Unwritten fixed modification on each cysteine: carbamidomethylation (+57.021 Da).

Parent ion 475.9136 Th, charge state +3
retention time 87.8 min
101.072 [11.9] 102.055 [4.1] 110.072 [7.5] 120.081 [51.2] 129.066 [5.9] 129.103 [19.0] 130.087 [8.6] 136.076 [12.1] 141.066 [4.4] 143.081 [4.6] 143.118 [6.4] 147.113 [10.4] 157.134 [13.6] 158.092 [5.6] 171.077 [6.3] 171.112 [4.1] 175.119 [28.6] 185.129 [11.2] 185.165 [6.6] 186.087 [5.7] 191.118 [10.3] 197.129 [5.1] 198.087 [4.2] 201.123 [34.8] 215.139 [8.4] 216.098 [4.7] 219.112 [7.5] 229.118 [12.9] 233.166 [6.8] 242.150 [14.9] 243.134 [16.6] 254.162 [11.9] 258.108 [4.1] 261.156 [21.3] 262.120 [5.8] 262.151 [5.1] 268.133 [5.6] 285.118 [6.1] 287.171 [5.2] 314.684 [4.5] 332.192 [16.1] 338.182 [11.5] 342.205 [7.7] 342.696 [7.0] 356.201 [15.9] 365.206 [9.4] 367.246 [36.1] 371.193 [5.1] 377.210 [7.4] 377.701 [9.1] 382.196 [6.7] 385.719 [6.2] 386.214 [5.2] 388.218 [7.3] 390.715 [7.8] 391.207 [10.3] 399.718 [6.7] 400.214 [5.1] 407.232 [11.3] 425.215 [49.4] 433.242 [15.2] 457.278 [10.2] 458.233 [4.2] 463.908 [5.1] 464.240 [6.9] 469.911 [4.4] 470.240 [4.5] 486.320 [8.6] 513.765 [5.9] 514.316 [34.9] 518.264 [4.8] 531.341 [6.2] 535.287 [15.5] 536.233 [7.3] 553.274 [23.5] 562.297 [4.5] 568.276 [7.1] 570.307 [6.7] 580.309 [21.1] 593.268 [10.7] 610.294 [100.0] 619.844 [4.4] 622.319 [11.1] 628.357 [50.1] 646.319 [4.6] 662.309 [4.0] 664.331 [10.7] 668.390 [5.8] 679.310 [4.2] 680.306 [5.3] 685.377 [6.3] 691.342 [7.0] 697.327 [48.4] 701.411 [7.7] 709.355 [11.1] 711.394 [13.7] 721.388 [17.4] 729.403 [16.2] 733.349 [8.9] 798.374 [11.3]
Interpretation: RPLFNTSGQSYR (confident)
Modifications: none
Theoretical neutral mass: 1424.7161 Da
Mass error: +2.0 ppm
Explained intensity: 51%
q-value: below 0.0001
Measured neutral mass: 1424.719 Da
Order not shown by the fragments: R1-P2
Fragment assignments:
* 101.072 = imm. Q
* 120.081 = imm. F
* 136.076 = imm. Y
* 158.092 = y1-NH3+
* 175.119 = y1+
* 186.087 = int(GQ)
* 198.087 = int(NT-H2O)
* 216.098 = int(NT)
* 254.162 = b2+
* 262.120 = int(FN)
* 268.133 = y4-H2O++
* 314.684 = b5++
* 338.182 = y2+
* 356.201 = b6-H2O++
* 365.206 = b6++
* 367.246 = b3+
* 399.718 = b7-H2O++
* 425.215 = y3+
* 469.911 = precursor-H2O+++
* 470.240 = precursor-NH3+++
* 486.320 = a4+
* 514.316 = b4+
* 553.274 = y4+
* 593.268 = y5-NH3+
* 610.294 = y5+
* 628.357 = b5+
* 679.310 = y6-H2O+
* 680.306 = y6-NH3+
* 697.327 = y6+
* 701.411 = a6+
* 711.394 = b6-H2O+
* 729.403 = b6+
* 798.374 = y7+

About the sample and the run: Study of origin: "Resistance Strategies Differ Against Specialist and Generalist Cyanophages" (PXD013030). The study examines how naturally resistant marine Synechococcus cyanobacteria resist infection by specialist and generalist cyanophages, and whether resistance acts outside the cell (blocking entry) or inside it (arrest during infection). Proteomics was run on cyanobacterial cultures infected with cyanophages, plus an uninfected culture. Experimental condition: organism: Synechococcus; treatment: cyanophage infection. Protease used: trypsin. Instrument: Q Exactive, HCD.